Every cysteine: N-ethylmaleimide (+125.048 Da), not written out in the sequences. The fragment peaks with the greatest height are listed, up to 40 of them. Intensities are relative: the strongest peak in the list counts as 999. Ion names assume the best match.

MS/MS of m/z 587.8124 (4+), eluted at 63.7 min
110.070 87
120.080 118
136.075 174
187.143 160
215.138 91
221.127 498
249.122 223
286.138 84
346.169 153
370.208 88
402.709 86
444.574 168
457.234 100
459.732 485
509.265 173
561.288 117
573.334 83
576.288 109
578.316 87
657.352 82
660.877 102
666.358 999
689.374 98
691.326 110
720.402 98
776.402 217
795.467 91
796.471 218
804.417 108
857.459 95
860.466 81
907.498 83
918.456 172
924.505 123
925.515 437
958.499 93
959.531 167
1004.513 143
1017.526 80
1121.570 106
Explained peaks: y5 573.334 | y6 +F 720.402 | y7 +H 857.459 | y8 +T 958.499 | y9 +Y 1121.570 | y9(2+) 561.288 | y11(2+) +PL 666.358 | y11(3+) 444.574 | b3 +YRH 457.234 | b5 +YA 691.326 | b5(2+) 346.169 | b6 +L 804.417 | b6(2+) 402.709 | b7 +N 918.456 | b7(2+) 459.732 | b8 +V 1017.526 | b8(2+) 509.265 | y11-H2O(2+) 657.352 | FT-CO internal 221.127 | FT internal 249.122 | TSP internal 286.138 | H immonium 110.070 | F immonium 120.080 | Y immonium 136.075
Top candidate: YRHYALNVPLYTHFTSPIR
How sure: 0.99
Elemental formula: C111H162N30O27
Error: -0.9 ppm
Bond coverage: 10 of 18
Order not shown by the fragments: Y1-H3, Y4-A5, P9-L10, T15-R19

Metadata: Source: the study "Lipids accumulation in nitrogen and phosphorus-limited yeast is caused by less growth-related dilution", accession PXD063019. Species in the dataset: Yarrowia lipolytica and Rhodotorula toruloides. Sample details: strain: IFO0880; material: cells; method: label-free data-dependent acquisition, Orbitrap Fusion Lumos. Digestion: trypsin. Precursor fragmentation: HCD.